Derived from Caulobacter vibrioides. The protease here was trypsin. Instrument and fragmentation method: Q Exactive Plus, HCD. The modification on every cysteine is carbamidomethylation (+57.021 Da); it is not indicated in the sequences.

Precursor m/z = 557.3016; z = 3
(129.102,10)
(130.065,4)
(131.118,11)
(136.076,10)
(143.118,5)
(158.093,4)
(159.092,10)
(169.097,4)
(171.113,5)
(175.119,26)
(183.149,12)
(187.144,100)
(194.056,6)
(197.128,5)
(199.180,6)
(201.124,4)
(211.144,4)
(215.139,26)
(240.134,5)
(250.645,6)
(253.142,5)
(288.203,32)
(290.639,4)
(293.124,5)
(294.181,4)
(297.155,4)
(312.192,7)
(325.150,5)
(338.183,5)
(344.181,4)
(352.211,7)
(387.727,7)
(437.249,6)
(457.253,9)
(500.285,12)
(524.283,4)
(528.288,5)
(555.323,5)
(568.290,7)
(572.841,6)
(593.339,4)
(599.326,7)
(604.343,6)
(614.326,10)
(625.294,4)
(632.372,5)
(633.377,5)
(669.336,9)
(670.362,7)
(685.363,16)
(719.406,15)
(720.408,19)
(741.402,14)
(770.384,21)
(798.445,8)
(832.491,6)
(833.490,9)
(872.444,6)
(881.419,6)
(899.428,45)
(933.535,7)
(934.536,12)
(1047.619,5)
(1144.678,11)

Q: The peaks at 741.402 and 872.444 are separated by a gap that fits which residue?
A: The separation is 131.042, consistent with methionine (M) at residue mass 131.040.

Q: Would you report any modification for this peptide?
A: Nope.

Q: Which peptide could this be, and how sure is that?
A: GKVQAAWMLANPDLR 0.99

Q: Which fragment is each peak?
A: y1-NH3 (158.093) | imm W (159.092) | b2-NH3 (169.097) | y1 (175.119) | y4^2+ (250.645) | y2 (288.203) | y4 (500.285) | b6 (555.323) | y5 (614.326) | y6 (685.363) | b7 (741.402) | y7 (798.445) | b8 (872.444)
Looks chimeric with: TLETTMVYR/2 at m/z 557.28, with b2 (215.139) | y2 (338.183) | b3 (344.181) | y3 (437.249) | y4 (568.290) | y5 (669.336) | y6 (770.384) | y7 (899.428)